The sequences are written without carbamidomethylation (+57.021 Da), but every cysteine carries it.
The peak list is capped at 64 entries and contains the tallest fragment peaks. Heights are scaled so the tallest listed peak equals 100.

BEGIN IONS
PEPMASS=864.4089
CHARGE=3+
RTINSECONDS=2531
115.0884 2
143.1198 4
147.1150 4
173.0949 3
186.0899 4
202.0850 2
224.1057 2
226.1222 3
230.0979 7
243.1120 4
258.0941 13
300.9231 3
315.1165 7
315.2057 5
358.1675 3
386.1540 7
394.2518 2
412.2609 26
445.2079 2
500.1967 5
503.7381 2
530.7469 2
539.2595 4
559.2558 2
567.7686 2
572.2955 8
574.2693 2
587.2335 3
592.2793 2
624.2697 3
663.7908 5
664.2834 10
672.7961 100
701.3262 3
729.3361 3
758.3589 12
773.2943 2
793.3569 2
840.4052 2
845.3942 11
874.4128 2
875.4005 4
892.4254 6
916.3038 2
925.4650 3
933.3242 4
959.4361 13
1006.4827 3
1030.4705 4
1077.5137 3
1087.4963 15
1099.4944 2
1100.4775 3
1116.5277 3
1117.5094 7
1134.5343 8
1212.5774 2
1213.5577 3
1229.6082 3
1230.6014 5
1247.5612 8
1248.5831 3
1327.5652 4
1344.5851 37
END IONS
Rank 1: ATANSFSNVNAGLPCGANSGECPPAK (confidence 0.90)
Calculated mass: 2590.1540 Da
Intensity explained: 86%
Cleavages seen: 21 of 25
Protein: Glycerol dehydrogenase (RAK27_13715, A0AAW9K559)
Protein positions: 179-204
Measured neutral mass: 2590.205 Da
Peak annotations:
mz,ion
147.1150,y1 +K
315.2057,y3 +PA
412.2609,y4 +P
572.2955,y5 +C
701.3262,y6 +E
758.3589,y7 +G
845.3942,y8 +S
959.4361,y9 +N
1030.4705,y10 +A
1087.4963,y11 +G
624.2697,y12++ +C
1344.5851,y13 +P
672.7961,y13++
729.3361,y14++ +L
1117.5094,y22++
173.0949,b2 +AT
445.2079,b5 +ANS
592.2793,b6 +F
793.3569,b8 +SN
892.4254,b9 +V
1006.4827,b10 +N
1077.5137,b11 +A
1134.5343,b12 +G
394.2518,y4-H2O
1327.5652,y13-NH3
663.7908,y13-H2O++
664.2834,y13-NH3++
226.1222,b3-H2O
574.2693,b6-H2O
874.4128,b9-H2O
875.4005,b9-NH3
1116.5277,b12-H2O
1229.6082,b13-H2O
1230.6014,b13-NH3
186.0899,internal-AN
202.0850,internal-NS
230.0979,internal-PC-CO
243.1120,internal-NAG
258.0941,internal-PC
315.1165,internal-PCG
386.1540,internal-PCGA
500.1967,internal-PCGAN
587.2335,internal-PCGANS

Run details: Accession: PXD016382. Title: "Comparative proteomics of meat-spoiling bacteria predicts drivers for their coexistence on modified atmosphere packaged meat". Digestion protease: trypsin. Fragmentation by HCD; spectra measured on Q Exactive HF-X.